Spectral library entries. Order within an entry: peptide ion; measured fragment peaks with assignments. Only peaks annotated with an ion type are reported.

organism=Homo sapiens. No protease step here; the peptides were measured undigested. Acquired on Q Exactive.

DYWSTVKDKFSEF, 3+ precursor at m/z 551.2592
102.06 / 2 imm E
120.08 / 16 imm F
136.08 / 19 imm Y
159.09 / 31 imm W
166.09 / 14 y1+
189.09 / 3 int. ST
217.08 / 4 int. SE
251.10 / 100 a2+
261.09 / 2 b2-H2O+
274.12 / 3 int. WS
277.12 / 8 y2-H2O+
279.10 / 5 b2+
450.73 / 2 y7++
500.26 / 2 y8++
541.78 / 2 y9-H2O++
657.32 / 2 y5+
678.33 / 2 y11-H2O++
772.35 / 7 y6+
900.44 / 14 y7+
999.50 / 3 y8+
1100.56 / 3 y9+
1169.58 / 4 y10-H2O+
1187.58 / 33 y10+
1356.65 / 11 y11-NH3+
1373.67 / 67 y11+
Match probability: 99%

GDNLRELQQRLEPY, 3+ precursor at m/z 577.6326
102.06 / 4 imm E
136.08 / 4 imm Y
145.06 / 1 a2+
173.06 / 2 b2+
182.08 / 2 y1+
279.13 / 31 y2+
527.29 / 2 int. RELQ
685.33 / 2 b6+
717.88 / 1 b12-H2O++
722.90 / 2 y11++
787.41 / 1 y6-H2O+
798.41 / 3 b7+
805.42 / 3 y6+
926.47 / 1 b8+
933.48 / 1 y7+
1182.64 / 2 a10+
1193.61 / 3 b10-NH3+
1210.63 / 17 b10+
1295.72 / 7 a11+
1323.72 / 9 b11+
1331.71 / 3 y10+
1424.76 / 48 a12+
1435.73 / 9 b12-NH3+
1452.76 / 100 b12+
1549.81 / 6 b13+
1558.84 / 8 y12+
Match probability: 99%